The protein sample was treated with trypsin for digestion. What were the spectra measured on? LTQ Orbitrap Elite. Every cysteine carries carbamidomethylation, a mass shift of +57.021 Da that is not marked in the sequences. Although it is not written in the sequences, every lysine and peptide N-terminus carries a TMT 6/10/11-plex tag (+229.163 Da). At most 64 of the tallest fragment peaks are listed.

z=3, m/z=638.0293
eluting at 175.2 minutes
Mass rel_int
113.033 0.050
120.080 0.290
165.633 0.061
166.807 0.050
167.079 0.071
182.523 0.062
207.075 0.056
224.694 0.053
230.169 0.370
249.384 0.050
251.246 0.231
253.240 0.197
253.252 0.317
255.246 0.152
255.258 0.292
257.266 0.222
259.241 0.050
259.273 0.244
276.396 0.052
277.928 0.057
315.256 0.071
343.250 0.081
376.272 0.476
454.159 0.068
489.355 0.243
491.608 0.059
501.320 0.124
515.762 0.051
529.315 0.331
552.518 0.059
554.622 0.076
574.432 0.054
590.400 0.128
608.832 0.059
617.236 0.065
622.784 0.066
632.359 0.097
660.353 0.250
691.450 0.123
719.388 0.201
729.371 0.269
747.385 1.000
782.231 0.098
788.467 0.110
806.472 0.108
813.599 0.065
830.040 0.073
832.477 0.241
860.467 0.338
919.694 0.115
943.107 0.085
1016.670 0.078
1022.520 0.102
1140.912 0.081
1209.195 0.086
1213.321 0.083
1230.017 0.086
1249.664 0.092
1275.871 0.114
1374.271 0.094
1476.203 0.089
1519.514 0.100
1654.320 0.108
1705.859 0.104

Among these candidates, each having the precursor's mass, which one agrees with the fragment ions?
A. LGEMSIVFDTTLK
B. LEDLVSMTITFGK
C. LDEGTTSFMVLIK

It's A: LGEMSIVFDTTLK.

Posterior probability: 0.99
Identified fragments:
m/z 120.080: imm. F
m/z 230.169: tag ion
m/z 315.256: a1
m/z 343.250: b1
m/z 376.272: y1
m/z 489.355: y2
m/z 501.320: a3
m/z 529.315: b3
m/z 590.400: y3
m/z 632.359: precursor-NH3^3
m/z 660.353: b4
m/z 691.450: y4
m/z 719.388: a5
m/z 729.371: b5-H2O
m/z 747.385: b5
m/z 788.467: y5-H2O
m/z 806.472: y5
m/z 832.477: a6
m/z 860.467: b6